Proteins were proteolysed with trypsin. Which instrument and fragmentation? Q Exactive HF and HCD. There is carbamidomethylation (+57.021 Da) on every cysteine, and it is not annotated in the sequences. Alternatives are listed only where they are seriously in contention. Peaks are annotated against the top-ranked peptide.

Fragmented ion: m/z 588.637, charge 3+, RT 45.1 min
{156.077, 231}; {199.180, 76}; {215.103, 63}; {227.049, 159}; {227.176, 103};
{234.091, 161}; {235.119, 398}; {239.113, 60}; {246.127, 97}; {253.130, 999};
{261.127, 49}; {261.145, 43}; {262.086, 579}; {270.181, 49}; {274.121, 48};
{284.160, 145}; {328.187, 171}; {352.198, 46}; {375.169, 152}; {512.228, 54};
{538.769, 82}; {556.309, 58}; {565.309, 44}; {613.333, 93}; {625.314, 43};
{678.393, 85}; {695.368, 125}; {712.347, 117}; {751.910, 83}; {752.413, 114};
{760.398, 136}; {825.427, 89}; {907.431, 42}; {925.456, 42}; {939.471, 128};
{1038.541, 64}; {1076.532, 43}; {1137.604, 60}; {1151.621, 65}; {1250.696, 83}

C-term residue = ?
It is histidine (H).

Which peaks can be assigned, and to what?
156.08 (y1) | 253.13 (y2) | 352.20 (y3) | 512.23 (y4) | 625.31 (y5) | 712.35 (y6) | 1076.53 (y9) | 538.77 (y9²⁺) | 695.37 (y12²⁺) | 751.91 (y13²⁺) | 262.09 (b2) | 375.17 (b3) | 825.43 (b7) | 939.47 (b8) | 235.12 (y2-H2O) | 234.09 (a2) | 199.18 (internal IL-CO) | 227.18 (internal IL) | 239.11 (internal TH) | 246.13 (internal CI-CO) | 274.12 (internal CI) | 752.41 (y13²⁺+i)

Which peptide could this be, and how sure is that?
TCILVTHNLSLCVPH (confidence 99%)

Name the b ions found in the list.
b2, b3, b7 and b8.

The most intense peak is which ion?
The m/z 253.130 peak is y2, meaning the last 2 residues (PH), charge 1+.